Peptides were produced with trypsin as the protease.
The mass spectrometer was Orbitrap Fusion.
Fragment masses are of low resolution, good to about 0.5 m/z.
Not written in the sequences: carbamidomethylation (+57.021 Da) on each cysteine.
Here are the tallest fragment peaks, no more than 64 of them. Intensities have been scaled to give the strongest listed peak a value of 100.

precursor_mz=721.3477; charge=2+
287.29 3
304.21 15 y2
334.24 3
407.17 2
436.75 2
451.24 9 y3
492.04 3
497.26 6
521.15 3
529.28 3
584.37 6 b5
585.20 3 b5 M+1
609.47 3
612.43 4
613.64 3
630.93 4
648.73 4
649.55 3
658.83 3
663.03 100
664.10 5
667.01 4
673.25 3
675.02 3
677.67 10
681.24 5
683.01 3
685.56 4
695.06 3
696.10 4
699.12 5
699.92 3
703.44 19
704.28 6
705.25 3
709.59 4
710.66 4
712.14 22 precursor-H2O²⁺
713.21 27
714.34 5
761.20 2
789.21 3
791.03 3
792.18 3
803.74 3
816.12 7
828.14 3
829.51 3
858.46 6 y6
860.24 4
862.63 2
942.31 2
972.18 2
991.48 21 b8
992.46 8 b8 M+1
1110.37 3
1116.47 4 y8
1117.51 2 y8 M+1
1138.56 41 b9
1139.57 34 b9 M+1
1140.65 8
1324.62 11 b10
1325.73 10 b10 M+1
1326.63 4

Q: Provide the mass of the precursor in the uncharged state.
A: 1440.681 Da, which is the difference m/z − 1.00728 multiplied by 2.

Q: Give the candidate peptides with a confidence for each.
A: LVLEEEDYFWV
Est. probability: 99%

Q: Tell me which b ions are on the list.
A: b5, b8, b9 and b10.

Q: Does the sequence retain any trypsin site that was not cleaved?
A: Missed cleavages: none.

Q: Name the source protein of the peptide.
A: Uncharacterized protein (B2M23_15320, A0AAC9W4E0), residues 59 to 69.

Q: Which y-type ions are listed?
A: y2, y3, y6 and y8.